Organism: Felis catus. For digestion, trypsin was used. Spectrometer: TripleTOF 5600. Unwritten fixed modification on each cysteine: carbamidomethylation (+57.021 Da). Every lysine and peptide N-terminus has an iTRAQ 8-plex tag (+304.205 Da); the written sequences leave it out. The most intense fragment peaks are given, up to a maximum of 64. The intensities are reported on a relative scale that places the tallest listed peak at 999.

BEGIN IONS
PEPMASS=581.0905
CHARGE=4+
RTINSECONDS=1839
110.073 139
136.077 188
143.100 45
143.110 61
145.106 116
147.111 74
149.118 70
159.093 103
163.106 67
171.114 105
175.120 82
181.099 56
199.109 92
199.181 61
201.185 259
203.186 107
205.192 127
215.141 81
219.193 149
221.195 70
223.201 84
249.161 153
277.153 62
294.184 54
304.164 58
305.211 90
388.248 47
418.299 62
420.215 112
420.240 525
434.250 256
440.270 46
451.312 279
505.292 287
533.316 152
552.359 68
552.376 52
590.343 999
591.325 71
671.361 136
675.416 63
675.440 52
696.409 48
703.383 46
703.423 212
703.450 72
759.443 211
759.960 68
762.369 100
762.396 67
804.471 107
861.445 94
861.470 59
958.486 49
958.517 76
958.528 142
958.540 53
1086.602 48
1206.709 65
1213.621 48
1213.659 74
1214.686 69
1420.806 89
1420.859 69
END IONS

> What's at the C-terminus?
Lysine, K.

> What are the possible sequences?
DLGITPTIIRDEELK, 0.99

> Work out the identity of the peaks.
y1 = 451.31 | y7 = 1206.71 | y9 = 1420.81 | y10 2+ = 759.44 | b1 = 420.24 | b2 = 533.32 | b3 = 590.34 | b4 = 703.42 | b5 = 804.47 | y3-H2O = 675.44 | whole tag = 305.21

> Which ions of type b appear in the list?
b1, b2, b3, b4 and b5.

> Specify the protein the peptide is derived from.
t-SNARE coiled-coil homology domain-containing protein (A0ABI7WK06), residues 456 to 470; the same sequence is also encoded elsewhere (other genes: 5).

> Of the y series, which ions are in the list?
y1, y7, y9 and y10.

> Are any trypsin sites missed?
n = 1; after R10.